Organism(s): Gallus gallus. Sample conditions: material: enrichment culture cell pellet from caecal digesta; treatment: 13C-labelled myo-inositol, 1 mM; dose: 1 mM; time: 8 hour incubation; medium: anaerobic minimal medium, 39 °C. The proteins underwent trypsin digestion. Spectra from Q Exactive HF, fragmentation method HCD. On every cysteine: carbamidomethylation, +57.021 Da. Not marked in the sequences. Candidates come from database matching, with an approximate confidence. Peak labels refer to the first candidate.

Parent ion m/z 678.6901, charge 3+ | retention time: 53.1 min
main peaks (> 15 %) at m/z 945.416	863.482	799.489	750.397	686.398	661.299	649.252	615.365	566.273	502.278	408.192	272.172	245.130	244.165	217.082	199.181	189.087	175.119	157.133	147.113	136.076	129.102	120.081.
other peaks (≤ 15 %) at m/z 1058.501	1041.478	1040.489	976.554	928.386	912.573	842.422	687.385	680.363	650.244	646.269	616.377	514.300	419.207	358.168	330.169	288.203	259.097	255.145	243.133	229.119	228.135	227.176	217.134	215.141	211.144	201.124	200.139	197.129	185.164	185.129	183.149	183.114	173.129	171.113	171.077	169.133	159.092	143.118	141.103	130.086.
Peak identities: y1+ = 175.119, y2+ = 272.172, y3+ = 419.207, y4+ = 566.273, y6+ = 750.397, y7+ = 863.482, b2+ = 217.082, b3+ = 330.169, b9+ = 945.416, b10+ = 1058.501, y2-NH3+ = 255.145, y4-CH4SO+ = 502.278, y5-CH4SO+ = 615.365, y6-CH4SO+ = 686.398, y8-CH4SO+ = 912.573, b9-NH3+ = 928.386, b10-H2O+ = 1040.489, b10-NH3+ = 1041.478, a2+ = 189.087, int. LA-CO = 157.133, int. LS-CO = 173.129, int. LS-H2O = 183.114, int. LA = 185.129, int. LI-CO = 199.181, int. LS = 201.124, int. EL-CO = 215.141, int. LI = 227.176, int. VE = 229.119, int. EL = 243.133, int. LFM(ox) = 408.192, Imm-F = 120.081
Candidate peptides:
1) SELSGNVEELILALFM(ox)PR (confident, 99%)
PTMs: oxidation on M16
Chemical formula: C90H148N22O29S
Monoisotopic mass: 2033.0503 Da
Mass error: -0.9 ppm
Bonds covered: 10 of 17
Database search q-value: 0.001
Observed mass: 2033.048 Da